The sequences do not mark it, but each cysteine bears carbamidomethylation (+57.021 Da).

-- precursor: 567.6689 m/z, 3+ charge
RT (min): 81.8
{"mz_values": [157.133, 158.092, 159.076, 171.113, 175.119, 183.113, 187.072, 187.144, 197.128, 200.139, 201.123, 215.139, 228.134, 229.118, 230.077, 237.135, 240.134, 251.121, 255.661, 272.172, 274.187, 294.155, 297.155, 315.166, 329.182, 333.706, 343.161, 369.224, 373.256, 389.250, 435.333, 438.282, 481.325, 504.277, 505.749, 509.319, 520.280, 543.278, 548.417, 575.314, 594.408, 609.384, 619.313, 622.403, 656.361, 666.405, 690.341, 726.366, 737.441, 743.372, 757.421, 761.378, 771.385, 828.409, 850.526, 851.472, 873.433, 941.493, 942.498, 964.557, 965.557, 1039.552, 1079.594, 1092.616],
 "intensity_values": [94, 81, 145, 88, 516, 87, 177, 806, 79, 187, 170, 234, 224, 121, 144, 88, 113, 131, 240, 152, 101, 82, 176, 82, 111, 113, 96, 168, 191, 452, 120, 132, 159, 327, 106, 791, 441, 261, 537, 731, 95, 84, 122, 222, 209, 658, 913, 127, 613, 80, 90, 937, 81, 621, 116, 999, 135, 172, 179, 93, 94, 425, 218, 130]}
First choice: RLPAAIGGDLAGVHVVR
Certainty: 99%
Other possibilities: none
Molecular formula: C75H129N25O20 | Explained intensity: 41% | Bonds covered: 12 of 16 | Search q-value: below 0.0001 | Source protein: Pyridine nucleotide-disulfide oxidoreductase family protein (SPO3737, Q5LM27) | Protein positions: 112-128 | Residues whose order the peaks leave open: R1-A4
Peak annotations:
y1-NH3: 158.09
y1: 175.12
internal IGG: 228.13
internal GGD: 230.08
internal PAA: 240.13
y4++: 255.66
y2: 274.19
internal GVH: 294.16
y6++: 333.71
internal IGGD: 343.16
y7++: 369.22
y3: 373.26
b4: 438.28
a5: 481.33
b5: 509.32
a6: 594.41
y5: 609.38
b6: 622.40
b14-NH3++: 656.36
y6: 666.41
y7: 737.44
y8: 850.53
b9: 851.47
b10: 964.56
y9: 965.56
y11: 1079.59
b12: 1092.62
Likely co-fragmented peptide: KVEADLDGLADADTIR, 3+, precursor 567.96. Ions: y3 389.25, y4 504.28, b5 543.28, y5 575.31, y6 690.34, y7 761.38, b7 771.39, b8 828.41, b9 941.49

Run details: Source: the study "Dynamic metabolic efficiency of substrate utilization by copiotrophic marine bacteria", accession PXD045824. Species listed for the study: Alteromonas macleodii and Ruegeria pomeroyi DSS-3. Conditions of this sample: strain: DSS-3; material: cells; medium: glucose + acetate. The protein sample was treated with trypsin for digestion. Mass spectrometer used: Orbitrap Fusion.